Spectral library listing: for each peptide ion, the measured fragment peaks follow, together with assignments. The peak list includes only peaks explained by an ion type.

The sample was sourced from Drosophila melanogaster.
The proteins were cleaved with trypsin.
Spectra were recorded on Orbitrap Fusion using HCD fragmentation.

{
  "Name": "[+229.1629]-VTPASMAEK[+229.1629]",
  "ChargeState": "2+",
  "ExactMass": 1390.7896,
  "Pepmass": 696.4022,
  "mz": [169.097, 171.113, 199.107, 230.170, 238.118, 256.129, 270.144, 301.243, 329.238, 357.176, 376.275, 387.169, 402.291, 412.276, 430.286, 458.206, 505.318, 570.380, 576.355, 598.374, 657.411, 667.395, 685.408, 687.396, 707.395, 776.418, 788.452, 794.427, 816.451, 865.467, 887.488, 944.501, 962.517, 1016.530, 1063.564],
  "RelativeIntensity": [3, 3, 3, 100, 3, 5, 2, 38, 52, 2, 33, 3, 8, 3, 41, 3, 16, 3, 20, 7, 2, 3, 13, 7, 12, 2, 3, 18, 8, 9, 6, 4, 60, 8, 23],
  "ion": ["int(PA)", "int(TP-CO)", "int(TP)", "tag ion", "int(PAS-H2O)", "int(PAS)", "int(TPA)", "a1", "b1", "int(TPAS)", "y1", "int(PASM)", "a2", "b2-H2O", "b2", "int(PASMA)", "y2", "a4", "y3", "b4", "a5", "b5-H2O", "b5", "precursor-H2O²⁺", "y4", "y5-H2O", "a6", "y5", "b6", "y6", "b7", "y7-H2O", "y7", "b8", "y8"]
}
How sure: very strong, 99%